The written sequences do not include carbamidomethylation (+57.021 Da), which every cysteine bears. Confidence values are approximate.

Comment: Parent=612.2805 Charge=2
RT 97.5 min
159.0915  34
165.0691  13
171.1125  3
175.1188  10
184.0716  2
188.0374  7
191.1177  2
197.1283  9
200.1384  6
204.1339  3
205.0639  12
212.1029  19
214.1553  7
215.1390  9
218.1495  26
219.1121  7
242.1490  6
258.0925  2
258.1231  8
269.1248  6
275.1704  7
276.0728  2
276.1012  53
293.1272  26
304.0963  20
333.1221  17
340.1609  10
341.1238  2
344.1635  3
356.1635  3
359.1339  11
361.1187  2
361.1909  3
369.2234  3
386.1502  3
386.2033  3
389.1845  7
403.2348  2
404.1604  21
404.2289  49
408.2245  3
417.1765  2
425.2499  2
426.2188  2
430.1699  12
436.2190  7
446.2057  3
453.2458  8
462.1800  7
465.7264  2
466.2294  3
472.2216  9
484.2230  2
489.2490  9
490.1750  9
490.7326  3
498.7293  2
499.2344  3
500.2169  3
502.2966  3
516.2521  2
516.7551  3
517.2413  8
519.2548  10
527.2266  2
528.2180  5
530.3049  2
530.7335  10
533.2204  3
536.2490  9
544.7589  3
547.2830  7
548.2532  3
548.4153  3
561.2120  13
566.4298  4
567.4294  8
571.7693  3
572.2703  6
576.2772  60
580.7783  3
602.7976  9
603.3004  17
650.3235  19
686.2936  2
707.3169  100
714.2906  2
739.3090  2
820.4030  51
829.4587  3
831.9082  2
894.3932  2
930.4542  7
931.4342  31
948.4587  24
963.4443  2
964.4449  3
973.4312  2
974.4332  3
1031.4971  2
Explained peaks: {"218.1495": "y2 +AK", "404.2289": "y3 +W", "519.2548": "y4 +D", "576.2772": "y5 +G", "707.3169": "y6 +M", "820.4030": "y7 +I", "948.4587": "y8 +Q", "548.2532": "y9 2+ +M(ox)", "276.1012": "b3 +AGM(ox)", "404.1604": "b4 +Q", "517.2413": "b5 +I", "200.1384": "y2-H2O", "930.4542": "y8-H2O", "931.4342": "y8-NH3", "465.7264": "y8-H2O 2+", "1031.4971": "y9-CH4SO", "516.2521": "y9-CH4SO 2+", "212.1029": "b3-CH4SO", "258.0925": "b3-H2O", "340.1609": "b4-CH4SO", "386.1502": "b4-H2O", "453.2458": "b5-CH4SO", "499.2344": "b5-H2O", "500.2169": "b5-NH3", "489.2490": "a5", "205.0639": "internal-GM(ox)", "214.1553": "internal-QI-CO", "242.1490": "internal-QI", "258.1231": "internal-WA", "304.0963": "internal-MGD", "333.1221": "internal-GM(ox)Q", "359.1339": "internal-GDW", "389.1845": "internal-M(ox)QI", "417.1765": "internal-IMGD", "430.1699": "internal-GDWA", "446.2057": "internal-GM(ox)QI", "490.1750": "internal-MGDW", "159.0915": "immonium W"}
Potential peptides:
#1 AGM(ox)QIMGDWAK (firm)
Calculated mass: 1222.5475 Da; Error: -0.8 ppm; Backbone bonds with an ion: 8 of 10; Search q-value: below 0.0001; Observed mass: 1222.546 Da

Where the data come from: Derived from Pseudomonas aeruginosa PAO1. Cell pellets lysed in HEPES/SDS, benzonase, DTT/iodoacetamide, magnetic bead (SP3-like) clean-up, trypsin digestion; C18 nanoLC 240-min gradient on Q Exactive, DDA top10 and DIA 24 m/z windows. Sample details: material: cells; medium: M9 minimal medium; time: 16 h (mid-log phase). Enzyme used for proteolysis: trypsin. MS/MS acquired on Q Exactive.